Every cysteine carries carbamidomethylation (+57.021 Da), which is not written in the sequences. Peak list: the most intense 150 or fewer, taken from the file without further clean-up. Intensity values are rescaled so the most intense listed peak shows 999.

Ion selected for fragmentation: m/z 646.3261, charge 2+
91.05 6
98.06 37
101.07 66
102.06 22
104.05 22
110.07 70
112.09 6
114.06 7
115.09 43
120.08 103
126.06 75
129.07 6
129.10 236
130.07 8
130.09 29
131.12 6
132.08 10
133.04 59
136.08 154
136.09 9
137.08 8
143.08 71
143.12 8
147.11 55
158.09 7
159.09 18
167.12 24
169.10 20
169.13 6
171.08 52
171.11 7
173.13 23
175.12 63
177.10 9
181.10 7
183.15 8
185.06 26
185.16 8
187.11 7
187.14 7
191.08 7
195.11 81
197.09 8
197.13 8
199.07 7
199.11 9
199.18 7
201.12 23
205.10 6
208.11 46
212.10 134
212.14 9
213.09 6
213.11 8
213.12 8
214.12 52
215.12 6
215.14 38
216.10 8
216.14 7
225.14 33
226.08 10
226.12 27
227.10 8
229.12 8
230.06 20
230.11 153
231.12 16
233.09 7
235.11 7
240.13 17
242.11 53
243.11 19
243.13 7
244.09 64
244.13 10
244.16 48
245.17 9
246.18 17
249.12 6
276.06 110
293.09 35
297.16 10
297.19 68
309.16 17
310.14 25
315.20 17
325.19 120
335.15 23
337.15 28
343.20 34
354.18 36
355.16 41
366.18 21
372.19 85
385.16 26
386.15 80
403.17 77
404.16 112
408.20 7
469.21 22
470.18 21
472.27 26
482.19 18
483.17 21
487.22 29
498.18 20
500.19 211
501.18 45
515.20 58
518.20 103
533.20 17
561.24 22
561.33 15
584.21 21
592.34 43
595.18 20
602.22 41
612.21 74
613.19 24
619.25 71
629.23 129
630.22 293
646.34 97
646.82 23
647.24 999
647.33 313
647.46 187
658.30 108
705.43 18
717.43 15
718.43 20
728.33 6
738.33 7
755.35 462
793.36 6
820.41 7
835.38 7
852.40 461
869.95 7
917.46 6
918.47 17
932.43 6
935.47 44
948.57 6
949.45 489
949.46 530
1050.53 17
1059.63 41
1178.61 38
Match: [Carbamyl]-VSLPPPPPECR
Match probability: 85%
Not ruled out: none of these [15%]
Share of listed intensity explained: 27%; Cleavages seen: 9 of 10; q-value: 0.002; Neutral mass: 1290.638 Da; Order not fixed by the main ion series: P8-E9
Assignments:
  102.06 immonium E
  112.09 immonium R-NH3
  115.09 a1
  133.04 immonium C(cam)
  143.08 b1
  158.09 y1-NH3
  175.12 y1
  212.10 b2-H2O
  213.11 b2-H2O+i
  230.11 b2
  231.12 b2+i
  315.20 a3
  325.19 b3-H2O
  335.15 y2
  343.20 b3
  561.24 y4
  658.30 y5
  738.33 y6-NH3
  755.35 y6
  835.38 y7-NH3
  852.40 y7
  932.43 y8-NH3
  949.46 y8

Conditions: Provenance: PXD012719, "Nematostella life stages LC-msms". The specimen is from Nematostella vectensis. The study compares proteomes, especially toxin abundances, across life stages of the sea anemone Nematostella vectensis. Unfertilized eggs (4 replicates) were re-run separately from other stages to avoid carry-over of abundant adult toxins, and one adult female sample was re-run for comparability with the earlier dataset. The protease used was trypsin. MS instrument: Q Exactive. Note that fragments of known charge are reported as if singly charged.